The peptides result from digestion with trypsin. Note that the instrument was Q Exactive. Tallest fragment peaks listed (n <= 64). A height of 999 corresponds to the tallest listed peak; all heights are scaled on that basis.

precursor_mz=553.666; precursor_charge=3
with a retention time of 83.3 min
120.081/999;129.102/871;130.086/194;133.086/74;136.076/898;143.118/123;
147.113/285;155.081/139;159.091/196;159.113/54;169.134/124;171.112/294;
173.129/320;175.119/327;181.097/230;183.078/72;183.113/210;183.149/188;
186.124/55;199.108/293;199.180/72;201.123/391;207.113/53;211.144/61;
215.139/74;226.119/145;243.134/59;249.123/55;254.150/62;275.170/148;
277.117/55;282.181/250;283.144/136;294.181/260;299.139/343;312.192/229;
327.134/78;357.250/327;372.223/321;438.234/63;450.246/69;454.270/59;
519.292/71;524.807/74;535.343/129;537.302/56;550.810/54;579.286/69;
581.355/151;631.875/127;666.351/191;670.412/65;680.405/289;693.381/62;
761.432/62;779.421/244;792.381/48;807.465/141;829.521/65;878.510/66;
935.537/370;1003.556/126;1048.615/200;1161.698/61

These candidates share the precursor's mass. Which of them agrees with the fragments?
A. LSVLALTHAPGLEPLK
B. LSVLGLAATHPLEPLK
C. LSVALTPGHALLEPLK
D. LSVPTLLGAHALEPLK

LSVPTLLGAHALEPLK (D).

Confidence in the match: near certain
Labelled peaks: y1 147.11 | y3 357.25 | y6 670.41 | y7 807.47 | y8 878.51 | y9 935.54 | y10 1048.62 | y10++ 524.81 | y11 1161.70 | y11++ 581.36 | y12++ 631.88 | y13++ 680.41 | b2 201.12 | y1-H2O 129.10 | y1-NH3 130.09 | b2-H2O 183.11 | b3-H2O 282.18 | a2 173.13 | int PTL-H2O 294.18 | int PTL 312.19